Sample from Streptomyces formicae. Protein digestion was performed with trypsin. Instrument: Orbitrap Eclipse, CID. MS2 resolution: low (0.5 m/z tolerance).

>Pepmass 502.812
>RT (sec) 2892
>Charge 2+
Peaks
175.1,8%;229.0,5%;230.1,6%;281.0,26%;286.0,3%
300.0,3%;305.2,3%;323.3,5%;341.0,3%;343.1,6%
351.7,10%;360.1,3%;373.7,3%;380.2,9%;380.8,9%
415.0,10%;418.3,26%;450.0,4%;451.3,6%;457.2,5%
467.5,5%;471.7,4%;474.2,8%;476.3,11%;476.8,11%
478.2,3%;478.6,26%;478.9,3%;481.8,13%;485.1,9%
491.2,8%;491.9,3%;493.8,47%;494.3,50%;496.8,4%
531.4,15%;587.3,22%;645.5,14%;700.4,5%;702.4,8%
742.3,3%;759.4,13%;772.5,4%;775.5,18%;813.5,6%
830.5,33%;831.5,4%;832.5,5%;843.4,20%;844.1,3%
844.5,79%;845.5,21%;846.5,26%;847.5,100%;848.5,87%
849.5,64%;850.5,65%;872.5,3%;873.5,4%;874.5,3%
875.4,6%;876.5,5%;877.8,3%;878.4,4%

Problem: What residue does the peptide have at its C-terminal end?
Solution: Arginine [R].

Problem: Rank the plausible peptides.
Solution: [TMTpro]-LINGGAR, probability 0.99

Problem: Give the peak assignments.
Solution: 175.1 y1 | 418.3 b1 | 474.2 y5 | 494.3 parent-H2O(2+) | 531.4 b2 | 587.3 y6 | 645.5 b3 | 702.4 b4 | 759.4 b5 | 813.5 b6-NH3 | 830.5 b6 | 831.5 b6 isotope

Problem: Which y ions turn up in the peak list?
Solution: y1, y5 and y6.

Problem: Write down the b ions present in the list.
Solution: b1, b2, b3, b4, b5 and b6.

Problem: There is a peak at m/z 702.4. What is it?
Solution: m/z 702.4, ion b4, the first 4 residues (LING), charge 1+.